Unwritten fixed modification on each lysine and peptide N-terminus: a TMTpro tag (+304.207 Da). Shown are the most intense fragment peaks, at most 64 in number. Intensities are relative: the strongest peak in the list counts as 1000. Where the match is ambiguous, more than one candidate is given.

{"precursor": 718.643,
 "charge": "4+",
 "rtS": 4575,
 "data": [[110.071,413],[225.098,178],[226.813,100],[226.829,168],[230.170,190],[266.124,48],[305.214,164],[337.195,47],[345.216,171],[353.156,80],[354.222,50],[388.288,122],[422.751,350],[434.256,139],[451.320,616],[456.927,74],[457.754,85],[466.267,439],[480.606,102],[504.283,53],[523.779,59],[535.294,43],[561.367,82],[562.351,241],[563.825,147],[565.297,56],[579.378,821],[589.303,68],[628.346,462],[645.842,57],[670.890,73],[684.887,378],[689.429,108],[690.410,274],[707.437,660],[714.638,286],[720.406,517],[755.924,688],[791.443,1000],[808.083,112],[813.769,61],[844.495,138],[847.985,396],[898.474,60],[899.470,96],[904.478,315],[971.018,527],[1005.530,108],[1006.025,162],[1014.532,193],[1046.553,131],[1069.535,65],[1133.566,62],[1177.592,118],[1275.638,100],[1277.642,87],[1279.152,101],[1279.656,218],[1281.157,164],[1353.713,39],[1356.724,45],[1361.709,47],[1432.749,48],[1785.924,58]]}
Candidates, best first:
1) EMKEELAAALMDSHQQK | firm, 99%
Modified residues: only the fixed ones
Calculated monoisotopic mass: 2870.5452 Da
Order not shown by the fragments: K3-E4
Annotation:
791.443	b9++
579.378	y2
755.924	b8++
707.437	y3
451.320	y1
971.018	b12++
720.406	b7++
628.346	b5++
466.267	y5++
110.071	immonium H
847.985	b10++
684.887	b6++
422.751	y4++
690.410	y3-NH3
562.351	y2-NH3
1014.532	b13++
225.098	int(SH)
305.214	whole tag
1006.025	b13-NH3++
563.825	b4++
434.256	b1
844.495	y4
1046.553	y6
1177.592	y7
689.429	y3-H2O
1005.530	b13-H2O++
457.754	y5-NH3++
561.367	y2-H2O
353.156	int(SHQ)
589.303	y7++
523.779	y6++
645.842	y8++
565.297	b2
354.222	y3++
266.124	int(HQ)
1432.749	y10
1361.709	y9

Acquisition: The digestion used trypsin. Spectrometer: Orbitrap Fusion Lumos.